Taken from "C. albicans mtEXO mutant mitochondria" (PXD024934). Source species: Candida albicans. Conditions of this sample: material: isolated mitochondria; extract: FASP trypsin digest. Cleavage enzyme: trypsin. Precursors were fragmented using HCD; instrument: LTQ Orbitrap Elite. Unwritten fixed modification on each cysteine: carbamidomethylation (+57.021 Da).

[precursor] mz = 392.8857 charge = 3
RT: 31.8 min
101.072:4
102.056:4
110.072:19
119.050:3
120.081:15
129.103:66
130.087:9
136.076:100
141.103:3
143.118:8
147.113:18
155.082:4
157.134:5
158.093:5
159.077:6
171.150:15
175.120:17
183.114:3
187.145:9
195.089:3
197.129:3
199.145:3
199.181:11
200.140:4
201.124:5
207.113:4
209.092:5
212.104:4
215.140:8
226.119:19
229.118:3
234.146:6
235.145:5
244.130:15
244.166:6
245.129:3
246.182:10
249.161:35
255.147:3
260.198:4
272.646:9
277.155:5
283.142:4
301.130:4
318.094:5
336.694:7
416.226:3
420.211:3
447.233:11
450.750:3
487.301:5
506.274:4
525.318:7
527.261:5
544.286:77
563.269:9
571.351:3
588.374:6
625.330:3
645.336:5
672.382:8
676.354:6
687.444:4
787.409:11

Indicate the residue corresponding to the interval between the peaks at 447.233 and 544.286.
Observed 97.053, residue mass 97.053, matched to proline (P).

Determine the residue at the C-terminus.
R = arginine.

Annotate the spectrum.
175.120 is y(1); 447.233 is y(5); 544.286 is y(6); 272.646 is y(6)^2+; 672.382 is y(7); 336.694 is y(7)^2+; 787.409 is y(8); 450.750 is y(9)^2+; 277.155 is b(2); 158.093 is y(1)-NH3; 527.261 is y(6)-NH3; 249.161 is a(2); 155.082 is PG internal; 159.077 is AS internal; 201.124 is ID-CO internal; 212.104 is PGG internal; 229.118 is ID internal; 244.130 is DK internal; 283.142 is PGGA internal; 136.076 is immonium Y

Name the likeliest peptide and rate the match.
LYIDKPGGASR 0.99